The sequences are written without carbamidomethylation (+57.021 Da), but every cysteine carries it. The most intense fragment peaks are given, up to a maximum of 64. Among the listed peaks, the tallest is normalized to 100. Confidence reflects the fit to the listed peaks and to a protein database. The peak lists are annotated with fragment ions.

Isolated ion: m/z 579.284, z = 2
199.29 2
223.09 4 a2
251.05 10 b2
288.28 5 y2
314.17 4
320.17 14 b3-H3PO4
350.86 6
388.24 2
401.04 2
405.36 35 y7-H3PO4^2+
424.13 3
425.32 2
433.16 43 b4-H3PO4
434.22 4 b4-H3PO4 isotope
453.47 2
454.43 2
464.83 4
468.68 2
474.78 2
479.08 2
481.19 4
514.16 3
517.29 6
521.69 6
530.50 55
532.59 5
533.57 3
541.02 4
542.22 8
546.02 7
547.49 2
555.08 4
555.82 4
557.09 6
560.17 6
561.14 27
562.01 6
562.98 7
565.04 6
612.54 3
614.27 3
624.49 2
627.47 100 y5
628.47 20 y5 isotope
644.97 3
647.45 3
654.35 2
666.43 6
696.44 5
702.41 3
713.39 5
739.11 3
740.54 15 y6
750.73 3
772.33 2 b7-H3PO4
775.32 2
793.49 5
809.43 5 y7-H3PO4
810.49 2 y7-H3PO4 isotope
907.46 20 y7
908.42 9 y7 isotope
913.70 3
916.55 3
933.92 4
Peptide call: SYS[+79.9663]LPEILR
Probability correct: 0.99
Mods: phosphorylation on S3
Backbone bonds with an ion: 4 of 8
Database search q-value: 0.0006
Observed mass: 1156.553 Da
Residues the ladder does not order: S1-Y2, P5-I7, L8-R9

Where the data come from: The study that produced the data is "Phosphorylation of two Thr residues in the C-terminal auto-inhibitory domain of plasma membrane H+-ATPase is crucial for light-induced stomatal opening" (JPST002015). Origin (species): Arabidopsis thaliana. Conditions of this sample: material: guard cell protoplasts; extract: phosphopeptides (HAMMOC enrichment). Digestion was done with trypsin. Measured on LTQ Orbitrap. Fragment masses are of low resolution, good to about 0.5 m/z.